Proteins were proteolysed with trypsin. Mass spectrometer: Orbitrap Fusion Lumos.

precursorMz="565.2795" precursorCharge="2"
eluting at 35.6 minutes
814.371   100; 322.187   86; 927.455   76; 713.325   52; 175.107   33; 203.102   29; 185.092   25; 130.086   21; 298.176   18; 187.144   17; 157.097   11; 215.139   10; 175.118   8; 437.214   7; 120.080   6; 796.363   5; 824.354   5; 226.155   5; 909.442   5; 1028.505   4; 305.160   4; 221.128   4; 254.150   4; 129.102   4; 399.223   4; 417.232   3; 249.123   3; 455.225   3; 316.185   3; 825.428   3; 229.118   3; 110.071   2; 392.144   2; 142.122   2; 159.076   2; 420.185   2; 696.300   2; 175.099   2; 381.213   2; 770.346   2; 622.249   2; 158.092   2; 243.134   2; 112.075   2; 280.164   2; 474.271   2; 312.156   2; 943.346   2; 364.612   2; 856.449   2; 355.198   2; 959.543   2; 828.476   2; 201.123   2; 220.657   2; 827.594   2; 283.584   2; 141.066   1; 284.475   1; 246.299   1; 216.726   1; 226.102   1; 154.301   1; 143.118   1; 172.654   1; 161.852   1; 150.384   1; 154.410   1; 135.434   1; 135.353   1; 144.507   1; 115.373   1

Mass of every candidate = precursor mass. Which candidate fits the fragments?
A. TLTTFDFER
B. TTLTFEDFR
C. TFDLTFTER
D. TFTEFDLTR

Candidate B, TTLTFEDFR.

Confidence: confident
Annotation:
120.080  imm(F)
158.092  y(1)-NH3+
175.107  a(2)+
175.118  y(1)+
185.092  b(2)-H2O+
187.144  internal-TL-CO
203.102  b(2)+
215.139  internal-TL
221.128  internal-TF-CO
249.123  internal-TF
298.176  b(3)-H2O+
305.160  y(2)-NH3+
316.185  b(3)+
322.187  y(2)+
392.144  internal-FED
399.223  b(4)-H2O+
417.232  b(4)+
420.185  y(3)-NH3+
437.214  y(3)+
455.225  y(7)-H2O++
696.300  y(5)-NH3+
713.325  y(5)+
796.363  y(6)-H2O+
814.371  y(6)+
909.442  y(7)-H2O+
927.455  y(7)+
1028.505  y(8)+